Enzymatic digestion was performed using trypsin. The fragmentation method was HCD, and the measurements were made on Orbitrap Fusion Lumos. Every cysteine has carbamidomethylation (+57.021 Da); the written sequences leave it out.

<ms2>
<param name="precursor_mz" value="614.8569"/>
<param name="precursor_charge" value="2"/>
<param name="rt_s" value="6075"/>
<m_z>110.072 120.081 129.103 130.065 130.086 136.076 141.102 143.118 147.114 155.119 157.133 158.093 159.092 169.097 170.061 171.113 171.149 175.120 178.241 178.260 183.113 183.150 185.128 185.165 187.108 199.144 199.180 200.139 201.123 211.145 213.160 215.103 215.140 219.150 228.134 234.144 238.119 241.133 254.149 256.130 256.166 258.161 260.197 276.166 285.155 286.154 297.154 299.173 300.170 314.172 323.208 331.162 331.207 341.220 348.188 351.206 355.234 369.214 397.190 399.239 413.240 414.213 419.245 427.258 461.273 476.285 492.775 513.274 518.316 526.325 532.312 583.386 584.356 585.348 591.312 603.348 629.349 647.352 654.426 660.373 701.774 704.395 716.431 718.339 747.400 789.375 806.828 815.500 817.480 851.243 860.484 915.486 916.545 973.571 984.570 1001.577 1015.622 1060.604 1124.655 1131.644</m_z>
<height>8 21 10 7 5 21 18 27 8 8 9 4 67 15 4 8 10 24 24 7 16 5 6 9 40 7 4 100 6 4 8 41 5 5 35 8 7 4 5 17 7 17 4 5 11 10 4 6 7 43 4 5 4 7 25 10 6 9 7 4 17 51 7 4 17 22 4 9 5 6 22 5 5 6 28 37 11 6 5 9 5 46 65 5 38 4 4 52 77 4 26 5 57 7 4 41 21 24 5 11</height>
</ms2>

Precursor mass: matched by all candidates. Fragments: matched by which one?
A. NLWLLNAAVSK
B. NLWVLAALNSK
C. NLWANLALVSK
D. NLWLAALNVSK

B, which is NLWVLAALNSK. b and y ions matched to peaks: 6 for A, 11 for B, 6 for C and 6 for D.

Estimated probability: 99%
Peaks accounted for: y1-18 129.10; y1-17 130.09; y1 147.11; immonium W 159.09; a2 200.14; b2 228.13; y2 234.14; internal LAA 256.17; internal ALN 299.17; y3-17 331.16; y3 348.19; internal VLAA 355.23; b3-17 397.19; internal LWV 399.24; b3 414.21; y4 461.27; y9-17^2+ 492.78; y5 532.31; y6 603.35; y7 716.43; y8 815.50; y9 1001.58
Further peaks fit a co-eluting peptide: DVVVLLDSITR/2 at m/z 615.36, with y1 175.12; b2 215.10; y2 276.17; b3 314.17; b4 413.24; y4 476.29; b5 526.33; y5 591.31; y6 704.40; y7 817.48; y8 916.55; y9 1015.62